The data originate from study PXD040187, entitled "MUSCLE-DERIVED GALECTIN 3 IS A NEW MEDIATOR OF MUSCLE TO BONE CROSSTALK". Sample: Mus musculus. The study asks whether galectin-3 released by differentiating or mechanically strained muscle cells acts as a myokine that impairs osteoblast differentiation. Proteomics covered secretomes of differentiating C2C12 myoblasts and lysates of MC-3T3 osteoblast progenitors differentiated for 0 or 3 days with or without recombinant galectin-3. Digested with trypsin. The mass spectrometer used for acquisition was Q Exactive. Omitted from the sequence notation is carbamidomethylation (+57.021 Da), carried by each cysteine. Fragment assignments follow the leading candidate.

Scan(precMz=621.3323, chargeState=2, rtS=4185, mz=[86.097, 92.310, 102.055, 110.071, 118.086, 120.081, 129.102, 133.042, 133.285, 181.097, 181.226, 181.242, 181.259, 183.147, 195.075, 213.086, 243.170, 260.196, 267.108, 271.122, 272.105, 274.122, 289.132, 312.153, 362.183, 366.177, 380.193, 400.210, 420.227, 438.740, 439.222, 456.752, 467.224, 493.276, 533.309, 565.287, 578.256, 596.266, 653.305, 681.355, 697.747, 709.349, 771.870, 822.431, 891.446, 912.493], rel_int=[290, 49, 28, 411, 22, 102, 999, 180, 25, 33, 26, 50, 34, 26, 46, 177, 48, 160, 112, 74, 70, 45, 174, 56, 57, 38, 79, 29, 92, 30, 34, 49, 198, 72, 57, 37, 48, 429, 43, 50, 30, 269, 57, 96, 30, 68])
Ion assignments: 260.196 -> y2, 420.227 -> y3, 533.309 -> y4, 912.493 -> y7, 456.752 -> y7 2+, 467.224 -> b4, 709.349 -> b6, 822.431 -> b7, 129.102 -> y1-H2O, 243.170 -> y2-NH3, 312.153 -> b3-H2O, 681.355 -> a6, 362.183 -> LEH-H2O internal, 380.193 -> LEH internal, 493.276 -> LEHL internal, 86.097 -> imm L/I, 102.055 -> imm E, 110.071 -> imm H, 133.042 -> imm C(cam)
Ranked matches:
* SLEHLEICLK (confidence 95%)
PTMs: only the fixed ones | Formula: C54H92N14O17S | Error: +1.2 ppm | Share of listed intensity explained: 64% | Cleavages seen: 5 of 9 | Protein match: Uncharacterized protein (Ccdc192, Q9DAG0) | Organism: Mus musculus | Neutral mass: 1240.650 Da | Cleavage: one end was not made by the enzyme